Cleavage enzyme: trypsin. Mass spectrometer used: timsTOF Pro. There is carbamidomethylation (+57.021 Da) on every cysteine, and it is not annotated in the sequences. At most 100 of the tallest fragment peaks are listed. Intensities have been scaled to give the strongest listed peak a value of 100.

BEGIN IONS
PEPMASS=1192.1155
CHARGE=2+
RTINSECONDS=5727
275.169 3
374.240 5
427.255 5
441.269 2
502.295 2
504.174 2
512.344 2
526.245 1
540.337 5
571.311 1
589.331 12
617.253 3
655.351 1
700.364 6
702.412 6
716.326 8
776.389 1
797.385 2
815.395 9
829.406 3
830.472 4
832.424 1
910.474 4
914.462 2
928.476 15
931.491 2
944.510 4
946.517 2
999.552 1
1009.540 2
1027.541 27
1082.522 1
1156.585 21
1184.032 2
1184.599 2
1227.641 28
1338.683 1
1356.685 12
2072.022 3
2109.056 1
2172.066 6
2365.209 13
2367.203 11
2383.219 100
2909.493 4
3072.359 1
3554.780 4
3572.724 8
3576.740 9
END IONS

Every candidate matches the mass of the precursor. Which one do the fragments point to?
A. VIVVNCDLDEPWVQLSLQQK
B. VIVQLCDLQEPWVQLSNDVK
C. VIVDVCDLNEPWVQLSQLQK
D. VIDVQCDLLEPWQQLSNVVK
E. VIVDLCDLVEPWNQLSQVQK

E.

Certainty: 99%
Fragment matches:
  2383.219 precursor
  1227.641 y10
  1027.541 b9
  1156.585 b10
  928.476 b8
  1356.685 y11
  589.331 y5
  815.395 b7
  702.412 y6
  700.364 b6
  374.240 y3
  427.255 b4
  540.337 b5
  830.472 y7
  944.510 y8
  910.474 b8-H2O
  2072.022 y17
  275.169 y2
  1009.540 b9-H2O
  502.295 y4
  512.344 a5
  441.269 int. IVDL
  504.174 int. DLCD
  797.385 b7-H2O
  2109.056 b18
  999.552 a9
  1338.683 y11-H2O
  571.311 y5-H2O